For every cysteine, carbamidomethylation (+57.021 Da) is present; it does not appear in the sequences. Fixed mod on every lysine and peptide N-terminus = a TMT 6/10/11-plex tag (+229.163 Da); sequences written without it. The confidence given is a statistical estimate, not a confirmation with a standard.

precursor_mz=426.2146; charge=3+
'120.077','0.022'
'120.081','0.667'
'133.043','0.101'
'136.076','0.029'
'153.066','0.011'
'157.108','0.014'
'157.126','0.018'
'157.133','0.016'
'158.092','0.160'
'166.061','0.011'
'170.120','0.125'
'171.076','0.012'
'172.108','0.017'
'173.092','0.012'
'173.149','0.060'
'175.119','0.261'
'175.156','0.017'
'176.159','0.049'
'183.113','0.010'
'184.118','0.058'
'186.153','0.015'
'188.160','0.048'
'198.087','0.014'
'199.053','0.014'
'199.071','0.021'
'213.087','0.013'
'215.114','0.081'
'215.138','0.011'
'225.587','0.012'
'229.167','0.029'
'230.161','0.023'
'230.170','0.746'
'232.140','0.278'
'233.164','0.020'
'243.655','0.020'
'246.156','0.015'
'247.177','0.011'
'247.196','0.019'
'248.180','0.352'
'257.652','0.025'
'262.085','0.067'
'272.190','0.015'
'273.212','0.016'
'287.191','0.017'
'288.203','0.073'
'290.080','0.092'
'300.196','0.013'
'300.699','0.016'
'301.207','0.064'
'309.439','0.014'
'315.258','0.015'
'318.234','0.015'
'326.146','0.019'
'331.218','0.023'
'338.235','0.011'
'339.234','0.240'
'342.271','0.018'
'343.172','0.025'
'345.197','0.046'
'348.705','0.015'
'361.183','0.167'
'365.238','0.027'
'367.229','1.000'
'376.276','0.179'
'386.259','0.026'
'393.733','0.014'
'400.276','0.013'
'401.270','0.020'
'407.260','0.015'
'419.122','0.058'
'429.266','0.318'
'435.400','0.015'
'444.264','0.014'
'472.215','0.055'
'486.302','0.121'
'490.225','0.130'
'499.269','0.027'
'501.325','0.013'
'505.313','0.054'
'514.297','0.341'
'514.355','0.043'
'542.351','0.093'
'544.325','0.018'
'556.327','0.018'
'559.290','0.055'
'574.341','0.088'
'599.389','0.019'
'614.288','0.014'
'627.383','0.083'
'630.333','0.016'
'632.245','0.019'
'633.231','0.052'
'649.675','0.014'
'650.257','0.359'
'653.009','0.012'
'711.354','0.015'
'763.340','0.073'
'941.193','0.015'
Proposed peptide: HFLCEEGR
Assignment confidence: firm, 99%
Mods: only the fixed ones | Molecular formula: C52[13C]4H86N15[15N]O16S | Precursor mass error: -1.0 ppm | Explained intensity: 67% | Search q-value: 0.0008 | Organism: Homo sapiens | Precursor neutral mass: 1275.622 Da | Order taken from the database: none
What each peak is:
  120.081 Imm-F
  133.043 Imm-C(cam)
  157.108 y1-H2O
  158.092 y1-NH3
  175.119 y1
  184.118 b1^2+
  215.114 y2-NH3
  230.170 whole tag
  232.140 y2
  257.652 b2^2+
  262.085 int CE-CO
  290.080 int CE
  339.234 a1
  343.172 y3-H2O
  361.183 y3
  367.229 b1
  419.122 int CEE
  472.215 y4-H2O
  486.302 a2
  490.225 y4
  514.297 b2
  599.389 a3
  627.383 b3
  632.245 y5-H2O
  633.231 y5-NH3
  650.257 y5
  763.340 y6

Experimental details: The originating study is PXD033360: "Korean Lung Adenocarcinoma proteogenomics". The sample originates from Homo sapiens. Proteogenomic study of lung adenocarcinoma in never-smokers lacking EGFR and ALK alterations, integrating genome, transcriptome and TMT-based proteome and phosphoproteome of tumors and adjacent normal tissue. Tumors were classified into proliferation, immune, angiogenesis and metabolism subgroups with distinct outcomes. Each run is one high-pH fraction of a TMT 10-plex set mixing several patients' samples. Conditions of this sample: material: lung tissue; clinical group: never-smoker lung adenocarcinoma without EGFR or ALK alteration; extract: tryptic peptides, high-pH reversed-phase fraction, global proteome; fraction: 12. The proteins had been digested by trypsin. Spectra from Q Exactive, fragmentation method HCD.